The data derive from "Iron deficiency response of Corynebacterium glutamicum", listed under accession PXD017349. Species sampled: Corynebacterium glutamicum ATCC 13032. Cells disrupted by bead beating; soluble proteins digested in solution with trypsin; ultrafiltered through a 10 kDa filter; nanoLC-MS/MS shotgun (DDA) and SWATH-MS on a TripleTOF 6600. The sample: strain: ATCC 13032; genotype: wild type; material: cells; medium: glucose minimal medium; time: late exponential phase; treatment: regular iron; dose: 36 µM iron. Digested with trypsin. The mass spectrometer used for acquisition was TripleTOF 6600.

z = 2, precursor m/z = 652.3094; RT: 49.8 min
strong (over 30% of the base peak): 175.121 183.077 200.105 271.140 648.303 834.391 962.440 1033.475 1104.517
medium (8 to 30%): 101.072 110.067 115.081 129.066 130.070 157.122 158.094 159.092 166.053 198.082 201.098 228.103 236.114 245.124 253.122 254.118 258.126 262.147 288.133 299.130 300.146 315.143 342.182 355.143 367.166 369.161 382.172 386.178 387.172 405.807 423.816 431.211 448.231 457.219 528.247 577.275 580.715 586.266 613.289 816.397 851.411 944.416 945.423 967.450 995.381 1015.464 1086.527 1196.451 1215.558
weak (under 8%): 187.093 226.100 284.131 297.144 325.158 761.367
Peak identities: y9 (1104.517) | y6 (834.391) | b2 (200.105) | b3 (271.140) | y8 (1033.475) | y5 (648.303) | b2-NH3 (183.077) | y1 (175.121) | y7 (962.440) | y7-NH3 (945.423) | W immonium (159.092) | y3 (448.231) | y4 (577.275) | y2-NH3 (245.124) | Q immonium (101.072) | b4 (342.182) | WA internal (258.126) | y9-H2O (1086.527) | y2 (262.147) | y1-NH3 (158.094) | b3-NH3 (254.118) | y8-H2O (1015.464) | QW internal (315.143) | AAQW internal (457.219) | y10-NH3 (1215.558) | y3-NH3 (431.211)
Ranking:
1. AQAAQWAEWSR, probability 99%
Chemical formula: C58H82N18O17; Calculated monoisotopic mass: 1302.6105 Da; Mass error: -4.8 ppm; Intensity explained: 66%; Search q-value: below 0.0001; Source protein: DNA repair ATPase (cgR_1776, A0AB72VBL6); Position in protein: 434-444; Protein's organism: Corynebacterium glutamicum; Measured neutral mass: 1302.604 Da